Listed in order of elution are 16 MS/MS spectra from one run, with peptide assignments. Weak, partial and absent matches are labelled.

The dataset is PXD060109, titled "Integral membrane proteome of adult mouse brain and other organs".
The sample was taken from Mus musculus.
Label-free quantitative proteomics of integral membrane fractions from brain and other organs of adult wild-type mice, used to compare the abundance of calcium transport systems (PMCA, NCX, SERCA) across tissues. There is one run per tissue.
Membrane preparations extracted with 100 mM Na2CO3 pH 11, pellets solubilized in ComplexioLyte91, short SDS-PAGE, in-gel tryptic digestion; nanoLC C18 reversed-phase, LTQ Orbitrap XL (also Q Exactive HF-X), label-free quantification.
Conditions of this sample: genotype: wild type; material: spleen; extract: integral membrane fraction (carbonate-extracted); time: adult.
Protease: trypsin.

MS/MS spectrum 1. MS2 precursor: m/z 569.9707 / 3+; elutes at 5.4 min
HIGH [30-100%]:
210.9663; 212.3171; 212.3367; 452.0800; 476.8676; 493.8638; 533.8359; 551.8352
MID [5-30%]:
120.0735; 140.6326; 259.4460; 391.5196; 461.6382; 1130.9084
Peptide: ASSC[+57.0215]SLAVISPFLVEK
Assignment confidence: tentative, 60%
Precursor neutral mass: 1706.890 Da
Peak assignments:
551.8352: y10++

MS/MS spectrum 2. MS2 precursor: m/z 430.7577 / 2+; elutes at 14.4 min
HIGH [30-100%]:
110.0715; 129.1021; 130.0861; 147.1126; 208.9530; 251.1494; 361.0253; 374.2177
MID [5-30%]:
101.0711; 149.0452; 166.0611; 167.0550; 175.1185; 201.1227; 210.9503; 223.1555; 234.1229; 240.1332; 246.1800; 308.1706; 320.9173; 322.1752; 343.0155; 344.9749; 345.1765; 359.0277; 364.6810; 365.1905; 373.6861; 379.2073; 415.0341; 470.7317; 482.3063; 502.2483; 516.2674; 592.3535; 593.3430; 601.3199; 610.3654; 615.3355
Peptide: LHQHVVK
Assignment confidence: confident, 99%
Mass error: -2.3 ppm
Organism: Mus musculus
Precursor neutral mass: 859.501 Da
Peak assignments:
101.0711: immonium Q
110.0715: immonium H
129.1021: y1-H2O
130.0861: y1-NH3
147.1126: y1
223.1555: a2
246.1800: y2
251.1494: b2
308.1706: b5++
365.1905: internal QHV
374.2177: y6++
379.2073: b3
482.3063: y4
502.2483: internal HQHV
516.2674: b4
593.3430: y5-NH3
610.3654: y5
615.3355: b5

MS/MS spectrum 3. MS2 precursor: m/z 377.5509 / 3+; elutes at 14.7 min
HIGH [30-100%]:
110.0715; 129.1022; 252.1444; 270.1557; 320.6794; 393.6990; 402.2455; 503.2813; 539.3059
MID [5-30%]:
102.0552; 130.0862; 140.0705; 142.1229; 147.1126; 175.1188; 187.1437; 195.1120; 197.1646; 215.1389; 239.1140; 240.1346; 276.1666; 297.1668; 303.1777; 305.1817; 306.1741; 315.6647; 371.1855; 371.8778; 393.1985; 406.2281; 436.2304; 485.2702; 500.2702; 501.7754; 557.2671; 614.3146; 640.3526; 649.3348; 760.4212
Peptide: KLEKEPTGTK
Assignment confidence: confident, 99%
Mass error: -3.0 ppm
Organism: Mus musculus
Precursor neutral mass: 1129.631 Da
Peak assignments:
102.0552: immonium E
129.1022: y1-H2O
130.0862: y1-NH3
147.1126: y1
252.1444: y5++
305.1817: y3
306.1741: b5-NH3++
371.8778: prec-NH3+++
406.2281: y4
436.2304: y8-H2O++
485.2702: y5-H2O
500.2702: internal LEKE
501.7754: y9++
503.2813: y5
614.3146: y6-H2O
760.4212: y7

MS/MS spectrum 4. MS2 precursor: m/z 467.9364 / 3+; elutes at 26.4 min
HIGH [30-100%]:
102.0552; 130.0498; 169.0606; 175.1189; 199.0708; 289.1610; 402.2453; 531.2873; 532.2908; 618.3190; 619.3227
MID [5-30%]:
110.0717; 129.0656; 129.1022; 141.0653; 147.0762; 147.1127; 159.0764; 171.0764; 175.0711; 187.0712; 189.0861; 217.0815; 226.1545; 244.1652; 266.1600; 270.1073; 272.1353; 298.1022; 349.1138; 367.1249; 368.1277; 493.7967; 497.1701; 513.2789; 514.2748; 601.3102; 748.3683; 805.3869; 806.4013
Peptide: SSLQHQVIHKPK
Assignment confidence: fairly confident, 90%
Mass error: -1.0 ppm
Organism: Mus musculus
Precursor neutral mass: 1400.787 Da
Peak assignments:
110.0717: immonium H
129.1022: y1-H2O
147.0762: a2
147.1127: y1
175.0711: b2
226.1545: y2-H2O
244.1652: y2
493.7967: y8++

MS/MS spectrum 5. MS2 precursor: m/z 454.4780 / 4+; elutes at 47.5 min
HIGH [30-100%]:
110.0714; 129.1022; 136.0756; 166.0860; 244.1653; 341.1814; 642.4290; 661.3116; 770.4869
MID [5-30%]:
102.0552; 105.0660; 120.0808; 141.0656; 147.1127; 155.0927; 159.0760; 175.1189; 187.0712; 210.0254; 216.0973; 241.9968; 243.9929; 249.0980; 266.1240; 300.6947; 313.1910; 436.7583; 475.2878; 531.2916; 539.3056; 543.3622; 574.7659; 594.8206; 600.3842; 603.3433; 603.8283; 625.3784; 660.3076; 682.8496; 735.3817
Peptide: SQETYETLKHEKPPQ
Assignment confidence: fairly confident, 90%
Mass error: -1.0 ppm
Organism: Mus musculus
Precursor neutral mass: 1813.883 Da
Peak assignments:
102.0552: immonium E
110.0714: immonium H
136.0756: immonium Y
216.0973: b2
341.1814: y3
539.3056: y9++
594.8206: y10-H2O++
603.8283: y10++
735.3817: y6

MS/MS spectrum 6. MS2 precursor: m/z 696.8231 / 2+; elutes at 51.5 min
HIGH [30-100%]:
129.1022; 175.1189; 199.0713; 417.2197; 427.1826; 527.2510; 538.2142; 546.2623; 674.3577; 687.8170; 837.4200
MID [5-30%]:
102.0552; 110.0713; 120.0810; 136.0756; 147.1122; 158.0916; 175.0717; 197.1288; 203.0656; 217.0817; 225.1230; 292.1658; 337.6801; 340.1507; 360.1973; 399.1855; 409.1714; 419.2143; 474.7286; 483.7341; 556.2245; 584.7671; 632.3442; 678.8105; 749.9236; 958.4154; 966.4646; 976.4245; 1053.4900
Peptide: [-17.0265]-QLDSEYKEGGQR
Assignment confidence: confident, 99%
Mass error: -0.1 ppm
Organism: Mus musculus
Precursor neutral mass: 1391.632 Da
Peak assignments:
102.0552: immonium E
136.0756: immonium Y
158.0916: y1-NH3
175.0717: internal DS-CO
175.1189: y1
197.1288: a2
199.0713: internal SE-H2O
203.0656: internal DS
217.0817: internal SE
225.1230: b2
292.1658: internal YK
337.6801: y6++
340.1507: b3
360.1973: y3
399.1855: a4
409.1714: b4-H2O
417.2197: y4
419.2143: y7++
427.1826: b4
474.7286: y8-H2O++
483.7341: y8++
527.2510: y9++
538.2142: b5-H2O
546.2623: y5
556.2245: b5
584.7671: y10++
674.3577: y6
687.8170: prec-H2O++
837.4200: y7
958.4154: b8-H2O
966.4646: y8
976.4245: b8
1053.4900: y9

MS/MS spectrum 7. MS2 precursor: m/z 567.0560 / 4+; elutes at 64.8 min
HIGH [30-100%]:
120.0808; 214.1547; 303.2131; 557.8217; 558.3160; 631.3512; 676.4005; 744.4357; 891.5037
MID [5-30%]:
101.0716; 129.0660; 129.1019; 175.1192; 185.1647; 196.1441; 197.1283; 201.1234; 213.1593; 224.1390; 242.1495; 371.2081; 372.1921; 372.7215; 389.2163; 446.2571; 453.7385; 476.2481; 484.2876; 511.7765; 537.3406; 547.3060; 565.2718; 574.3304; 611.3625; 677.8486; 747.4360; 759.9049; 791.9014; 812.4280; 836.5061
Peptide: VLAGQTLDINM[+15.9949]AGEPKPNRPK
Assignment confidence: fairly confident, 90%
Mass error: +0.1 ppm
Organism: Mus musculus
Precursor neutral mass: 2264.195 Da
Peak assignments:
101.0716: immonium Q
129.1019: y1-H2O
185.1647: a2
213.1593: b2
547.3060: y10++
611.3625: y5
677.8486: y12++
759.9049: y14-CH4SO++
791.9014: y14++
836.5061: y7
Probably co-isolated: QIFLGGVDKR/2 at m/z 566.83, with y1 175.1192, b2 242.1495, y2 303.2131, b3 389.2163, y5 574.3304, y6 631.3512, y7 744.4357, y8 891.5037

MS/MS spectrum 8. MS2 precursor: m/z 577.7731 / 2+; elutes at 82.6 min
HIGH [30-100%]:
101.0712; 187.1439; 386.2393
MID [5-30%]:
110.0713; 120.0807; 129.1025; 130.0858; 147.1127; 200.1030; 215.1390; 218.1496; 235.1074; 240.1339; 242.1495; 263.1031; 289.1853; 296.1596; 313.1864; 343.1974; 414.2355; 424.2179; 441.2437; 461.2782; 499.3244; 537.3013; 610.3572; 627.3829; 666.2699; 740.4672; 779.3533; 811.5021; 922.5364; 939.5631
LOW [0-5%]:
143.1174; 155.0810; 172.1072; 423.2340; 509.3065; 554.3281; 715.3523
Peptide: FDILDQEM[+15.9949]K
Assignment confidence: fairly confident, 90%
Mass error: -0.8 ppm
Organism: Mus musculus
Precursor neutral mass: 1153.532 Da
Peak assignments:
101.0712: immonium Q
120.0807: immonium F
129.1025: y1-H2O
130.0858: y1-NH3
147.1127: y1
235.1074: a2
263.1031: b2
666.2699: y5
779.3533: y6

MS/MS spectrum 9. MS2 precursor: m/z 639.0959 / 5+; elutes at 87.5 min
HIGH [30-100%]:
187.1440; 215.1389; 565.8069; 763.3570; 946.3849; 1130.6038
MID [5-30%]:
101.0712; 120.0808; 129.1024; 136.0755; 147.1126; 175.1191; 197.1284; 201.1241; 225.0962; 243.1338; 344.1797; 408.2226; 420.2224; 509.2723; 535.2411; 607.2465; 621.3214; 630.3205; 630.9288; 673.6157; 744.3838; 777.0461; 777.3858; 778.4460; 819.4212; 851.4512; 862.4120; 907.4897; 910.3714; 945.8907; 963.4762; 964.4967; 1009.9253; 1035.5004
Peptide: GDEHHYQC[+57.0215]QVEHEGLAQPLTVDLDSSAR
Assignment confidence: fairly confident, 90%
Mass error: +1.8 ppm
Organism: Mus musculus
Precursor neutral mass: 3190.443 Da
Peak assignments:
101.0712: immonium Q
136.0755: immonium Y
175.1191: y1
420.2224: y4
535.2411: y5
607.2465: b15+++
630.3205: y6-H2O
630.9288: b16+++
673.6157: b17+++
763.3570: y7
862.4120: y8
910.3714: b15++
945.8907: b16++
946.3849: b16++ 13C
963.4762: y9
1009.9253: b17++

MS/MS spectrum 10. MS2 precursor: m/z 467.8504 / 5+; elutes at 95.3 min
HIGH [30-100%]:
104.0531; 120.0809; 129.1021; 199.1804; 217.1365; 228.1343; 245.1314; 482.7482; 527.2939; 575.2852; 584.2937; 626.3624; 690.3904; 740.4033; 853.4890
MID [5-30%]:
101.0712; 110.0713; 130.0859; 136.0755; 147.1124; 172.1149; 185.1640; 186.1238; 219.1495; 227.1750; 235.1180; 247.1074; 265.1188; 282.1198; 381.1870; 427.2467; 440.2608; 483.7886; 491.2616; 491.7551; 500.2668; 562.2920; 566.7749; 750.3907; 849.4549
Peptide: EYKPHLVDQGAMLLNVSGHVK
Assignment confidence: fairly confident, 90%
Mass error: +0.1 ppm
Organism: Mus musculus
Precursor neutral mass: 2334.216 Da
Peak assignments:
101.0712: immonium Q
104.0531: immonium M
110.0713: immonium H
129.1021: y1-H2O
130.0859: y1-NH3
136.0755: immonium Y
147.1124: y1
199.1804: internal LL-CO
217.1365: internal ML-CO
227.1750: internal LL
228.1343: internal LN
235.1180: internal PH
245.1314: internal ML
265.1188: a2
282.1198: internal SGH
381.1870: internal VSGH
427.2467: y8++
440.2608: y4
482.7482: b8-H2O++
483.7886: y9++
491.7551: b8++
527.2939: y5
575.2852: b10-H2O++
584.2937: b10++
626.3624: y6
740.4033: y7
750.3907: b6-H2O
849.4549: b7-H2O
853.4890: y8

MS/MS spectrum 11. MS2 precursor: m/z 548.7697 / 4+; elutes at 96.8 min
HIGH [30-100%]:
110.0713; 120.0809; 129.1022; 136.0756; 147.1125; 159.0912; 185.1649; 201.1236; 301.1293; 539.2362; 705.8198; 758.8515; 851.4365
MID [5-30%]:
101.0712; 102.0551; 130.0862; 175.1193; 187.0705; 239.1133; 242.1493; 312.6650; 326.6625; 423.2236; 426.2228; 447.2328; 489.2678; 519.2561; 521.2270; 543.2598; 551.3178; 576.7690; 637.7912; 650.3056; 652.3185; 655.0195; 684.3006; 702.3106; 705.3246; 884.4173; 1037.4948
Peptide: YHTHLLQFDGEGGWKFEK
Assignment confidence: confident, 99%
Mass error: +0.5 ppm
Organism: Mus musculus
Precursor neutral mass: 2191.050 Da
Peak assignments:
101.0712: immonium Q
102.0551: immonium E
110.0713: immonium H
120.0809: immonium F
129.1022: y1-H2O
130.0862: y1-NH3
136.0756: immonium Y
147.1125: y1
159.0912: immonium W
187.0705: internal GE
239.1133: internal HT
242.1493: internal LQ
301.1293: b2
326.6625: b5++
423.2236: y3
426.2228: y7++
447.2328: b7++
519.2561: y9++
521.2270: b4-H2O
539.2362: b4
551.3178: y4
576.7690: y10++
650.3056: y11++
652.3185: b5
705.3246: y12-H2O++
705.8198: y12-NH3++
851.4365: y7
1037.4948: y9

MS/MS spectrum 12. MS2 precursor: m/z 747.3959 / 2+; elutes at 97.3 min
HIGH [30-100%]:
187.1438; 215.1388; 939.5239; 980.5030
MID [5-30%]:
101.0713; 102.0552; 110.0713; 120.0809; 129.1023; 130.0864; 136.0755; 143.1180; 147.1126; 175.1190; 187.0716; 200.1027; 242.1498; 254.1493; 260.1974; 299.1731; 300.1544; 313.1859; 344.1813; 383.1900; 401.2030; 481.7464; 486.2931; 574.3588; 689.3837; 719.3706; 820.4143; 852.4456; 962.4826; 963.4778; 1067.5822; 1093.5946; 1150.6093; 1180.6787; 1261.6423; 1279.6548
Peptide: TLEGIQYDNSLLK
Assignment confidence: confident, 99%
Mass error: -0.1 ppm
Organism: Mus musculus
Precursor neutral mass: 1492.777 Da
Peak assignments:
101.0713: immonium Q
102.0552: immonium E
129.1023: y1-H2O
130.0864: y1-NH3
136.0755: immonium Y
147.1126: y1
187.0716: internal EG
187.1438: a2
215.1388: b2
242.1498: internal IQ
260.1974: y2
299.1731: internal GIQ
300.1544: internal LEG
344.1813: b3
383.1900: b4-H2O
401.2030: b4
481.7464: y8-H2O++
574.3588: y5
689.3837: y6
852.4456: y7
963.4778: y8-NH3
980.5030: y8
1093.5946: y9
1150.6093: y10
1261.6423: y11-H2O
1279.6548: y11

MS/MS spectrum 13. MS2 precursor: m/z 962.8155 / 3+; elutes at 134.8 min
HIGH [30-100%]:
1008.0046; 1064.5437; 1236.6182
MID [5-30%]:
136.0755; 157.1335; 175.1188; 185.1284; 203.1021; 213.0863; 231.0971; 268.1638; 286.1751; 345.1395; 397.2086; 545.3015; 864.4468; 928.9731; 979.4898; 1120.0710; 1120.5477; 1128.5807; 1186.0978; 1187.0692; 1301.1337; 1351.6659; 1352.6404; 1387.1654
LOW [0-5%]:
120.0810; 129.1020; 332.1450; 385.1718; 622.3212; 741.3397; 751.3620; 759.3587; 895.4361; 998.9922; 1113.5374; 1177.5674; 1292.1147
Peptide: IATETDQIGTEIIEELGEQRDQLER
Assignment confidence: confident, 99%
Mass error: -0.3 ppm
Organism: Mus musculus
Precursor neutral mass: 2885.425 Da
Peak assignments:
157.1335: a2
175.1188: y1
185.1284: b2
203.1021: internal TE-CO
213.0863: internal TE-H2O
231.0971: internal TE
268.1638: b3-H2O
286.1751: b3
332.1450: internal TET
345.1395: internal TDQ
397.2086: b4-H2O
545.3015: y4
622.3212: y10++
741.3397: b7-H2O
751.3620: y12++
759.3587: b7
864.4468: y14++
928.9731: y15++
979.4898: y16++
998.9922: y17-H2O++
1008.0046: y17++
1064.5437: y18++
1113.5374: y9-NH3
1120.0710: y19-NH3++
1128.5807: y19++
1177.5674: y20-NH3++
1186.0978: y20++
1236.6182: y21++
1292.1147: y22-H2O++
1301.1337: y22++
1351.6659: y23++
1387.1654: y24++

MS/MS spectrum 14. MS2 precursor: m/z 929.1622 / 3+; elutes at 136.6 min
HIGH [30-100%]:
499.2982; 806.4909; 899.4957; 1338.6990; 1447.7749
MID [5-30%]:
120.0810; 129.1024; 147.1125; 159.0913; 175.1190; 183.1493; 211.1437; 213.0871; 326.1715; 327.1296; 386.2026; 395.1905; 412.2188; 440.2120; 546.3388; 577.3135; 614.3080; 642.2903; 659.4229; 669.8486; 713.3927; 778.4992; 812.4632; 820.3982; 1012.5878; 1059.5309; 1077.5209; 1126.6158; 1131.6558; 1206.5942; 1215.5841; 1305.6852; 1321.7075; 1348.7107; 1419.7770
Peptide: RLYILFPLDC[+57.0215]GVPDNLSVVDPNIR
Assignment confidence: confident, 99%
Mass error: +0.5 ppm
Organism: Mus musculus
Precursor neutral mass: 2784.465 Da
Peak assignments:
120.0810: immonium F
175.1190: y1
183.1493: internal PL-CO
211.1437: internal PL
213.0871: internal PD
326.1715: internal PLD
327.1296: internal PDN
440.2120: internal PDNL
499.2982: y4
546.3388: b4
642.2903: internal PLDC[+57.0215]GV
659.4229: b5
669.8486: y12++
713.3927: y6
778.4992: a6
806.4909: b6
812.4632: y7
899.4957: y8
1126.6158: y10
1131.6558: b9
1338.6990: y12
1348.7107: b11
1419.7770: a12
1447.7749: b12

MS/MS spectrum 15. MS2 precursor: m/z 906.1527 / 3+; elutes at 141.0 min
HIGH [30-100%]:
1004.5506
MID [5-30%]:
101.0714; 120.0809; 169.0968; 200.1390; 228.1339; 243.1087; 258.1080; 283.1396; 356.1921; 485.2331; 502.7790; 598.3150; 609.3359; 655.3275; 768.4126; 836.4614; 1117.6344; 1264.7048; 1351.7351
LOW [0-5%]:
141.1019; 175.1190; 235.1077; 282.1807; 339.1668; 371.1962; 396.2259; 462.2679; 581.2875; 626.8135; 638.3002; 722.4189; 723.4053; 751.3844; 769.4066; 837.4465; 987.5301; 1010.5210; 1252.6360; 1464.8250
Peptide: NLQELGLNQNQLSFLPANLFSSLR
Assignment confidence: confident, 99%
Mass error: +0.7 ppm
Organism: Mus musculus
Precursor neutral mass: 2715.436 Da
Peak assignments:
101.0714: immonium Q
120.0809: immonium F
141.1019: internal PA-CO
169.0968: internal PA
175.1190: y1
200.1390: a2
228.1339: b2
235.1077: internal SF
243.1087: internal NQ
258.1080: internal QE
282.1807: internal LPA
283.1396: internal PAN
339.1668: b3-NH3
356.1921: b3
396.2259: internal LPAN
462.2679: y4
485.2331: b4
502.7790: y9++
581.2875: b5-NH3
598.3150: b5
609.3359: y5
722.4189: y6
836.4614: y7
987.5301: y9-NH3
1004.5506: y9
1010.5210: b9
1117.6344: y10
1252.6360: b11
1264.7048: y11
1351.7351: y12
1464.8250: y13

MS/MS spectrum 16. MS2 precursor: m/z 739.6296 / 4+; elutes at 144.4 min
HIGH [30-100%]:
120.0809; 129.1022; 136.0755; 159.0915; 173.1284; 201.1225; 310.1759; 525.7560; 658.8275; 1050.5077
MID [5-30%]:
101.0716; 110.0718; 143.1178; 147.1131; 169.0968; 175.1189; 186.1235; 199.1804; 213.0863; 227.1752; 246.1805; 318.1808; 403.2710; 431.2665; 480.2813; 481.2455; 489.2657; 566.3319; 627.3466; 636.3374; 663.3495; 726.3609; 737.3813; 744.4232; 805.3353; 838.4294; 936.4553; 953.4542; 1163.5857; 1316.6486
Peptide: SIPAWTLDKFIEDYLLPDTTFGADVK
Assignment confidence: fairly confident, 90%
Mass error: -2.0 ppm
Precursor neutral mass: 2954.489 Da
Peak assignments:
120.0809: immonium F
129.1022: y1-H2O
136.0755: immonium Y
147.1131: y1
159.0915: immonium W
169.0968: internal PA
173.1284: a2
199.1804: internal LL-CO
201.1225: b2
213.0863: internal PD
227.1752: internal LL
246.1805: y2
489.2657: y5
525.7560: y10++
636.3374: y6
737.3813: y7
838.4294: y8
953.4542: y9
1050.5077: y10
1163.5857: y11